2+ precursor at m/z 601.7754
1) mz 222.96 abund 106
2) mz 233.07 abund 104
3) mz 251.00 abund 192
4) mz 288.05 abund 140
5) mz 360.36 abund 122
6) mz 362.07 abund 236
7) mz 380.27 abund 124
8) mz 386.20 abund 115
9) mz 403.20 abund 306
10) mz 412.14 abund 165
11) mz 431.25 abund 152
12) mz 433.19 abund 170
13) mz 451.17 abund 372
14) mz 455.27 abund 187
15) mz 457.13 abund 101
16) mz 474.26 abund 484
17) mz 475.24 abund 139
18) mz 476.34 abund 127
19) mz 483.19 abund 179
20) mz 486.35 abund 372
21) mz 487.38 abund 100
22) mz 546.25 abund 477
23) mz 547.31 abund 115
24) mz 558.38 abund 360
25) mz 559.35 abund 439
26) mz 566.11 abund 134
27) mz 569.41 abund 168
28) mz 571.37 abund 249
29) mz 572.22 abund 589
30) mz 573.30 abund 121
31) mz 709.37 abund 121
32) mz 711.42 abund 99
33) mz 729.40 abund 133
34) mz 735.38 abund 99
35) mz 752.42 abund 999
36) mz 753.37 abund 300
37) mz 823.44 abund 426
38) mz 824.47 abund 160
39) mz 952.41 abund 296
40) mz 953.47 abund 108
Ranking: {"YSEAYDAGK[+43.0058]R": "85%"}
Chemical formula: C51H75N15O19
Calculated monoisotopic mass: 1201.5364 Da
Error: -0.1 ppm
Matched intensity: 59%
Backbone bonds with an ion: 5 of 9
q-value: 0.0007
Order taken from the database: Y1-S2, Y5-D6, G8-R10
Ion assignments:
  403.20 y3
  474.26 y4
  752.42 y6
  823.44 y7
  412.14 y7(2+)
  952.41 y8
  251.00 b2
  380.27 b3
  451.17 b4
  729.40 b6
  386.20 y3-NH3
  572.22 y5-NH3
  233.07 b2-H2O
  362.07 b3-H2O
  433.19 b4-H2O
  475.24 y4 isotope
  573.30 y5-NH3 isotope
  753.37 y6 isotope
  824.47 y7 isotope
  953.47 y8 isotope

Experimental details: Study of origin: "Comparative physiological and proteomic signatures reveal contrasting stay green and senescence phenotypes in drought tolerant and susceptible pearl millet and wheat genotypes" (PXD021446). The study's record names Triticum aestivum and [Pennisetum] glaucum subsp. monodii. Digestion protease: trypsin. Instrument: LTQ Orbitrap Elite; fragmentation: CID. Fragment m/z values are accurate only to about 0.5.